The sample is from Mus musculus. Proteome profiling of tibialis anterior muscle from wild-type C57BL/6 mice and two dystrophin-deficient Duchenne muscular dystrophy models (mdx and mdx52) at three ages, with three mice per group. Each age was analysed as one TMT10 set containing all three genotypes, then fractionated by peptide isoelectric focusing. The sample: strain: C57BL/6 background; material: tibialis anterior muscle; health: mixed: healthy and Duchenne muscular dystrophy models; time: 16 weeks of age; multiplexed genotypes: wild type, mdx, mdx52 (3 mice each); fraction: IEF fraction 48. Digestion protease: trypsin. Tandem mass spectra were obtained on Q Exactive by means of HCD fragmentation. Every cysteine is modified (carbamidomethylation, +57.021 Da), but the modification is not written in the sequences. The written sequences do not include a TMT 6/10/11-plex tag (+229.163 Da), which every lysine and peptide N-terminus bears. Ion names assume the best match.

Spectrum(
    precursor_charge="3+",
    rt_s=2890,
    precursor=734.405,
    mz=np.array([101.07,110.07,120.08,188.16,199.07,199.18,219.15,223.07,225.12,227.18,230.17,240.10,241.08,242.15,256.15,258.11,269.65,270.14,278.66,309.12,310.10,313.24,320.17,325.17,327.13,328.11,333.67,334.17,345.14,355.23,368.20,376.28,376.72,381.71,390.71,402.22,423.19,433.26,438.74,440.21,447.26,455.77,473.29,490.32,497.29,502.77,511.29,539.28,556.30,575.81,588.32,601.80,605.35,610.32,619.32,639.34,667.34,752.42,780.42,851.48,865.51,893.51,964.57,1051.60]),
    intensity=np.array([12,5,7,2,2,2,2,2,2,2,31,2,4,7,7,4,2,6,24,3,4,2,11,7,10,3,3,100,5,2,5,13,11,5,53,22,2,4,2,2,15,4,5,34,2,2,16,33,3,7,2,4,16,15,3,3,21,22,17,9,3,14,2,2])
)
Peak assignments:
376.28 → y1
490.32 → y2
605.35 → y3
752.42 → y4
851.48 → y5
964.57 → y6
1051.60 → y7
402.22 → b2
539.28 → b3
270.14 → b3^2+
667.34 → b4
334.17 → b4^2+
780.42 → b5
390.71 → b5^2+
893.51 → b6
447.26 → b6^2+
511.29 → b7^2+
575.81 → b8^2+
619.32 → b9^2+
473.29 → y2-17
588.32 → y3-17
325.17 → b4-18^2+
381.71 → b5-18^2+
438.74 → b6-17^2+
502.77 → b7-17^2+
610.32 → b9-18^2+
639.34 → a4
865.51 → a6
199.18 → int(LL-28)
227.18 → int(LL)
240.10 → int(QE-18)
242.15 → int(QL)
258.11 → int(QE)
327.13 → int(QES-18)
345.14 → int(QES)
355.23 → int(QLL)
101.07 → immonium Q
110.07 → immonium H
120.08 → immonium F
230.17 → cleaved tag
Possible identities:
  GDHQLLQESLVFDNK, 0.99
Elemental formula: C92[13C]8H159N23[15N]2O30 | Cleavages seen: 13 of 14 | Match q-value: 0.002 | Species: Mus musculus | Measured neutral mass: 2200.193 Da | Residues whose order the peaks leave open: G1-D2